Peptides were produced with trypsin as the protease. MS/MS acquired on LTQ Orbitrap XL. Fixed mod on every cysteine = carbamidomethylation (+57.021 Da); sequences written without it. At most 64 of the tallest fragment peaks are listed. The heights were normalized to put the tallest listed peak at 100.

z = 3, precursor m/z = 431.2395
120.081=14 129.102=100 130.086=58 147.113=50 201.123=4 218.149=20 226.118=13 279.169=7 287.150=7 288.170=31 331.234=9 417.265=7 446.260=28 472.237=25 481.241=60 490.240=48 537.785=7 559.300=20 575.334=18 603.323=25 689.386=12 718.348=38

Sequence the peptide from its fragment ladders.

The precursor appears at m/z 431.2395 with charge 3+; its neutral mass is 1290.697 Da.

Start at 19.018 (water plus a proton) and follow the y series from the C-terminus:
y1 147.113: +128.095 = K
y2 218.149: +71.036 = A
y3 331.234: +113.085 = L/I
y4 446.260: +115.026 = D
y6 689.386: +243.126 = possibly D + K, or R + S
Taking the last y ion from MH+ leaves 602.32 = a gap that this step does not resolve

b series | from N-terminus | start H+ (1.007):
b ion 490.240: +489.233 = a gap that this step does not resolve
b ion 603.323: +113.083 = L/I
b ion 718.348: +115.025 = D

Across the two ladders, b 718.348 to the complement of y 446.260: 128.10 = K

These singly charged ions give only part of the sequence: {489.233}LDKDLAK. L is written for L/I.

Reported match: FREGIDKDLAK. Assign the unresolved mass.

FREG accounts for the 489.233 gap (calc. 489.234).
Whole peptide: calculated 1290.693 Da, measured 1290.697.

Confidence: 99%
Explained peaks: 120.081 [imm F]; 129.102 [y(1)-H2O]; 130.086 [y(1)-NH3]; 147.113 [y(1)]; 201.123 [y(2)-NH3]; 218.149 [y(2)]; 279.169 [y(5)-NH3²⁺]; 287.150 [b(2)-NH3]; 331.234 [y(3)]; 446.260 [y(4)]; 472.237 [b(4)-H2O]; 481.241 [b(8)²⁺]; 490.240 [b(4)]; 537.785 [b(9)²⁺]; 603.323 [b(5)]; 689.386 [y(6)]; 718.348 [b(6)]